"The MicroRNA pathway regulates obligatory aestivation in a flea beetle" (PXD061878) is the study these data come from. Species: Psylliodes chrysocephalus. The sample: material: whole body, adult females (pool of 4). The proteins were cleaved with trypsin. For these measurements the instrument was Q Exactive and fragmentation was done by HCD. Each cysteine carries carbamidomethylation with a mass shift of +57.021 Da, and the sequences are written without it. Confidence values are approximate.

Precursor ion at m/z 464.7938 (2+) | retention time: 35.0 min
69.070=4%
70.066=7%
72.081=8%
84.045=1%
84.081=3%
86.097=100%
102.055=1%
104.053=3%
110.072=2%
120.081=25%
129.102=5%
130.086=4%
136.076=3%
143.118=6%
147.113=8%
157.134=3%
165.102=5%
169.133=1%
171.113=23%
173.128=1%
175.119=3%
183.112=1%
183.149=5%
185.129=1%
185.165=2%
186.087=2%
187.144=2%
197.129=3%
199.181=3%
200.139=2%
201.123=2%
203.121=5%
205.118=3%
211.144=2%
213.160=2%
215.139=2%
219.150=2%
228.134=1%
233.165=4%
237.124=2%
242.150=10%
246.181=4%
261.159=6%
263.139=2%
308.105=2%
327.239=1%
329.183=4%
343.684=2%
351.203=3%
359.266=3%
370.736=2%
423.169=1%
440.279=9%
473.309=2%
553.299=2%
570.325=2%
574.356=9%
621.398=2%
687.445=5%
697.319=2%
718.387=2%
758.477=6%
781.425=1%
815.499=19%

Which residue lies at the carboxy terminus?
Lysine, i.e. K.

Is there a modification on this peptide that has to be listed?
None to report.

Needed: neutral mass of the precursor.
In daltons, 927.573, from (m/z − 1.00728) × 2.

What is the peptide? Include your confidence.
  IGALTNLVK [very strong]

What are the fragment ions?
imm(V) (72.081) | imm(K-17) (84.081) | imm(L/I) (86.097) | y1-18 (129.102) | y1-17 (130.086) | a2 (143.118) | y1 (147.113) | int. AL-28 (157.134) | b2 (171.113) | int. AL (185.129) | int. LV-28 (185.165) | int. LT-28 (187.144) | int. LT-18 (197.129) | int. NL-28 (200.139) | int. LV (213.160) | int. LT (215.139) | int. NL (228.134) | b3 (242.150) | y2 (246.181) | int. LTN (329.183) | y3 (359.266) | y7-18(2+) (370.736) | y4 (473.309) | b6-17 (553.299) | b6 (570.325) | y5 (574.356) | y6 (687.445) | y7 (758.477) | y8 (815.499)